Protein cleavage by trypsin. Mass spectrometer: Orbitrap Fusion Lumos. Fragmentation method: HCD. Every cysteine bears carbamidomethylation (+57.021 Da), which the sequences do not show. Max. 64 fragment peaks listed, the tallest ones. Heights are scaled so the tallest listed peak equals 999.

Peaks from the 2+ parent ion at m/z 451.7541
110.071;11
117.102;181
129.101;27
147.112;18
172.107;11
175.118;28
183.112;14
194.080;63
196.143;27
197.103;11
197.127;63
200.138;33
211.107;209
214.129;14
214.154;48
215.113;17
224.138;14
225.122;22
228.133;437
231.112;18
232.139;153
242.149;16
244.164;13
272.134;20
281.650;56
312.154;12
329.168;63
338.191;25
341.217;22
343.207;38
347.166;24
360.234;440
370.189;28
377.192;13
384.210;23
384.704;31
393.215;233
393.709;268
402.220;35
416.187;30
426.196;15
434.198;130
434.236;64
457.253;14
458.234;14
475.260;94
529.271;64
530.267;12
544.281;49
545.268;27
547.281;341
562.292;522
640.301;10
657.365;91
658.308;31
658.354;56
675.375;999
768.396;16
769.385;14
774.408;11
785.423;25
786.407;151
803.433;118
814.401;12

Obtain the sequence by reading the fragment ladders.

Precursor at m/z 451.7541 and 2+, hence neutral mass 901.494 Da.

In the y series, reading runs from the C-terminus and begins at water plus a proton (19.018):
y1 147.112: +128.094 = K
y3 360.234: +213.122 = a gap that could be G + R, or N + V
y4 475.260: +115.026 = D
y5 562.292: +87.032 = S
y6 675.375: +113.083 = L/I
y7 803.433: +128.058 = Q
Taking the last y ion from MH+ leaves 99.07 = V

Stepping through the b ions from the N-terminus, beginning from a proton (1.007):
b2 228.133: +227.126 = a gap that could be A + R, or L/I + N, or Q + V
b3 341.217: +113.084 = L/I

These singly charged ions give only part of the sequence: VQLSD[213.122]K. L = Leu or Ile.

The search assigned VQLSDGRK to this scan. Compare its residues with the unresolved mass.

213.122 = GR (calculated 213.123)
Total: 901.498 Da calculated, 901.494 Da from the precursor.

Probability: 0.99
Marked peaks:
147.112: y1
360.234: y3
475.260: y4
562.292: y5
281.650: y5++
675.375: y6
338.191: y6++
803.433: y7
402.220: y7++
228.133: b2
341.217: b3
129.101: y1-H2O
343.207: y3-NH3
457.253: y4-H2O
458.234: y4-NH3
544.281: y5-H2O
545.268: y5-NH3
657.365: y6-H2O
658.354: y6-NH3
785.423: y7-H2O
786.407: y7-NH3
393.215: y7-H2O++
393.709: y7-NH3++
211.107: b2-NH3
370.189: b7-NH3++
200.138: a2
214.129: GR internal
214.154: QL-CO internal
242.149: QL internal
416.187: SDGR internal